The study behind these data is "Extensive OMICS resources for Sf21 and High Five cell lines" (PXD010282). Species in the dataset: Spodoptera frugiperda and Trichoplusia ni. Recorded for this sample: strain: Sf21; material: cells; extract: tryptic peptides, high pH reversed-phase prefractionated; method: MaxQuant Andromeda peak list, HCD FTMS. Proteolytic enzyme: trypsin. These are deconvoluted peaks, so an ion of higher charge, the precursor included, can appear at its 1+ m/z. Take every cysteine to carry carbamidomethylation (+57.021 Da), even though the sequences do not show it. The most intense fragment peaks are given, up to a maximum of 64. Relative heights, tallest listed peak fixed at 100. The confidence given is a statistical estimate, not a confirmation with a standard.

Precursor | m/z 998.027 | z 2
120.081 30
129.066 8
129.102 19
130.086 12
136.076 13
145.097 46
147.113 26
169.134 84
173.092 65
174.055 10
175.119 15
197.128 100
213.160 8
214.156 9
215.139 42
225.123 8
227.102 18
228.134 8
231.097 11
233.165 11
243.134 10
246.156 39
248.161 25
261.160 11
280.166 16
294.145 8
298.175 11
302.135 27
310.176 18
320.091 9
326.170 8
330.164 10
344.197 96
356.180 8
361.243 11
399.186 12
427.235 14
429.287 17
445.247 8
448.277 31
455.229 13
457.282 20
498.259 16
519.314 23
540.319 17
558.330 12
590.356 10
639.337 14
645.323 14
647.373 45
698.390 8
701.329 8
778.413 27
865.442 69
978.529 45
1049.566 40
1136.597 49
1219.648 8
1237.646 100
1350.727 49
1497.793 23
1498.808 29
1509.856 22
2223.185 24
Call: TAEPVFLTSALSMGAASLTK (99%)
Modifications: none | Chemical formula: C88H147N21O29S | Theoretical neutral mass: 1994.0394 Da | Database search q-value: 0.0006 | Residues whose order the peaks leave open: T1-A2
Peaks accounted for: 147.113 -> y1, 248.161 -> y2, 361.243 -> y3, 448.277 -> y4, 519.314 -> y5, 590.356 -> y6, 647.373 -> y7, 778.413 -> y8, 865.442 -> y9, 978.529 -> y10, 1049.566 -> y11, 1136.597 -> y12, 1237.646 -> y13, 1350.727 -> y14, 1497.793 -> y15, 173.092 -> b2, 302.135 -> b3, 399.186 -> b4, 498.259 -> b5, 645.323 -> b6, 129.102 -> y1-H2O, 130.086 -> y1-NH3, 145.097 -> a2, 129.066 -> int. GA, 169.134 -> int. PV-CO, 197.128 -> int. PV, 215.139 -> int. LT, 227.102 -> int. EP, 233.165 -> int. FL-CO, 261.160 -> int. FL, 326.170 -> int. EPV, 344.197 -> int. PVF, 457.282 -> int. PVFL, 558.330 -> int. PVFLT, 120.081 -> imm F, 1498.808 -> y15 M+1